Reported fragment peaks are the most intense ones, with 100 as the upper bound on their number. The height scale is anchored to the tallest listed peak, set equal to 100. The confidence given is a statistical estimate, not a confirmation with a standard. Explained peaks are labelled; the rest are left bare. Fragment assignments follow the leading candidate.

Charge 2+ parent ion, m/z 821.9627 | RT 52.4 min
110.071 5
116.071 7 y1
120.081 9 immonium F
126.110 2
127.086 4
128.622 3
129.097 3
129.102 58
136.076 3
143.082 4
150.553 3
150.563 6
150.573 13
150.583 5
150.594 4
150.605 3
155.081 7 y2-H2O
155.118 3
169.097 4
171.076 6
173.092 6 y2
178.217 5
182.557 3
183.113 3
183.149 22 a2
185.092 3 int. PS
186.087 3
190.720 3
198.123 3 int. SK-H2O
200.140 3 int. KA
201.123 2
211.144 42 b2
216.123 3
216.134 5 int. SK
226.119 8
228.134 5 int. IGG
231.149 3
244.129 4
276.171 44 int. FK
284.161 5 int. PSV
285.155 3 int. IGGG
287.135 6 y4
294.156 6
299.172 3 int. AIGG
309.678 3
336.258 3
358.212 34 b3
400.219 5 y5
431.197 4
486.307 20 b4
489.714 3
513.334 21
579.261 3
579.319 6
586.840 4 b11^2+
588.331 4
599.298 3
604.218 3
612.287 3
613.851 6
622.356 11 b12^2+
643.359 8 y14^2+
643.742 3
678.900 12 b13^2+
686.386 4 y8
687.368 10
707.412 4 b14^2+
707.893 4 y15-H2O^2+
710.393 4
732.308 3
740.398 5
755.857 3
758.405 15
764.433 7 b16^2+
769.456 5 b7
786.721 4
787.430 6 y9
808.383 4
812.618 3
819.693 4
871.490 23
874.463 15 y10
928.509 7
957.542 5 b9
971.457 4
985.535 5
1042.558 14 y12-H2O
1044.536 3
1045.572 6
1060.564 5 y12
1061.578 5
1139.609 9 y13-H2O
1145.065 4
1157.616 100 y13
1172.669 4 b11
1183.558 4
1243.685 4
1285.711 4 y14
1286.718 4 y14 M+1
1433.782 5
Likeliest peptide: PLFKPSVSTSKAIGGGP (99%)
Modifications: none; Calculated monoisotopic mass: 1641.9090 Da; Precursor error: +1.1 ppm; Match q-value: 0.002; Source protein: Electrogenic aspartate/glutamate antiporter SLC25A13, mitochondrial (SLC25A13, Q9UJS0); Location: 659-675; Residues whose order the peaks leave open: P1-L2, S6-V7, S10-K11

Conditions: The sample was prepared from Homo sapiens. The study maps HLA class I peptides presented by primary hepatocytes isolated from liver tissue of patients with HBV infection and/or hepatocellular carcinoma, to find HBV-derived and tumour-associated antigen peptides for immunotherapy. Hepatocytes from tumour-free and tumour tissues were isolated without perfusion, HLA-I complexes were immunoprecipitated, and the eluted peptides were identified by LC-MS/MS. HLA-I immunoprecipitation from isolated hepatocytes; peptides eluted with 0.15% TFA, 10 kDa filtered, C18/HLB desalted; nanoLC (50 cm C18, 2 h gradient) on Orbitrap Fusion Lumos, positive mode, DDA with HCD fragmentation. Enzyme field: none; sample not digested. Data were collected with HCD fragmentation on Orbitrap Fusion Lumos.